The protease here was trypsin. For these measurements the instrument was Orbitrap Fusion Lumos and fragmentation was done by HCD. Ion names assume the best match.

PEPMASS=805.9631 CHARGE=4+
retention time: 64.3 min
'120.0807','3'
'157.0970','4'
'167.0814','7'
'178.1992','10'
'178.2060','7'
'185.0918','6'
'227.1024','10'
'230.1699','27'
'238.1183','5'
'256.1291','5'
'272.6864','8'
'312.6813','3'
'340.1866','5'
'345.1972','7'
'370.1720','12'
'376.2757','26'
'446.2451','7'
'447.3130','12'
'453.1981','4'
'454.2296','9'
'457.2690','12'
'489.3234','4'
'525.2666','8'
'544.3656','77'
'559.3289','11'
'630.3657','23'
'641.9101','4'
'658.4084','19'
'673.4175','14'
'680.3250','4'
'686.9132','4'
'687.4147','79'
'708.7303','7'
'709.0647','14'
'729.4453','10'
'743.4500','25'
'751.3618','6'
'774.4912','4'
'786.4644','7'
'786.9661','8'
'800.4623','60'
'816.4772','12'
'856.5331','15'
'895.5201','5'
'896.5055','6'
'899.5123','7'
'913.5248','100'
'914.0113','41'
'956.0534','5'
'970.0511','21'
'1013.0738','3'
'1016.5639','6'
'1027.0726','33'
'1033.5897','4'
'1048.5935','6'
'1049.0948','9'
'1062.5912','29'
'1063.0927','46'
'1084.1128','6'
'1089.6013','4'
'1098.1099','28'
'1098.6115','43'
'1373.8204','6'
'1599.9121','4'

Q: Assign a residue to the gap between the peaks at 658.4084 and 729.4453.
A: Gap of 71.0369 observed, consistent with residue mass 71.0371 for alanine (A).

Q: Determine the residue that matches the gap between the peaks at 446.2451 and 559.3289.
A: The spacing comes out at 113.0838. That corresponds to leucine or isoleucine (L/I), residue mass 113.0841.

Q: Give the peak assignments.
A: PS-CO internal at 157.0970; PS-H2O internal at 167.0814; PS internal at 185.0918; PE internal at 227.1024; whole tag at 230.1699; PSA-H2O internal at 238.1183; PSA internal at 256.1291; y3^2 at 272.6864; PEL internal at 340.1866; b1 at 345.1972; PSAN internal at 370.1720; y1 at 376.2757; b2 at 446.2451; y2 at 447.3130; PEPE internal at 453.1981; PELN internal at 454.2296; y7^2 at 457.2690; PELNA internal at 525.2666; y3 at 544.3656; b3 at 559.3289; b4 at 630.3657; y4 at 658.4084; PEPELN internal at 680.3250; b8^2 at 687.4147; y5 at 729.4453; b5 at 743.4500; b10^2 at 800.4623; y6 at 816.4772; b6 at 856.5331; y7-H2O at 895.5201; y7-NH3 at 896.5055; y7 at 913.5248; b13^2 at 970.0511; b7 at 1016.5639; b14^2 at 1027.0726; b15^2 at 1062.5912; b15^2 iso1 at 1063.0927; b16-NH3^2 at 1089.6013; b16^2 at 1098.1099; b16^2 iso1 at 1098.6115; b8 at 1373.8204; b10 at 1599.9121

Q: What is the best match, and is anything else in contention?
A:
1. (tmt)-DTIALLC(cam)K(tmt)PEPELNAAIPSANPAK(tmt) 0.99

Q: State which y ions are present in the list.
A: y1, y2, y3, y4, y5, y6 and y7.

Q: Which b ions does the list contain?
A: b1, b2, b3, b4, b5, b6, b7, b8, b10, b13, b14, b15 and b16.